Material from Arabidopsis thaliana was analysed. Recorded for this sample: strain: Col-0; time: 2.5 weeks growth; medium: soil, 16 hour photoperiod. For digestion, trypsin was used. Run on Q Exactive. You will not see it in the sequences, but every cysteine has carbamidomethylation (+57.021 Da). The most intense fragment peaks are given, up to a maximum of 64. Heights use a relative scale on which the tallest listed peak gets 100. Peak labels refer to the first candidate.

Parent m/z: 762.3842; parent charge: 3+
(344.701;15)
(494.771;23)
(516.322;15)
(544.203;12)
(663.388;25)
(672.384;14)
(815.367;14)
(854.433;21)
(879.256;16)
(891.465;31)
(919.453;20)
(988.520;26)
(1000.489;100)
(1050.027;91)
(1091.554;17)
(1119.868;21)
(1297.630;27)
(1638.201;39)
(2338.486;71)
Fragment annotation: 891.465 = y8+ | 988.520 = y9+ | 494.771 = y9++ | 854.433 = y14++ | 1000.489 = y16++ | 1050.027 = y17++ | 1297.630 = b10+
Candidate: SVVYECLR[+14.0157]FEPPVTAQYGR
Est. probability: 25%
Other possibilities: SVVYECLRFE[+14.0157]PPVTAQYGR (prob. 10%)
The peaks do not settle the modification site.
Observed mass: 2284.131 Da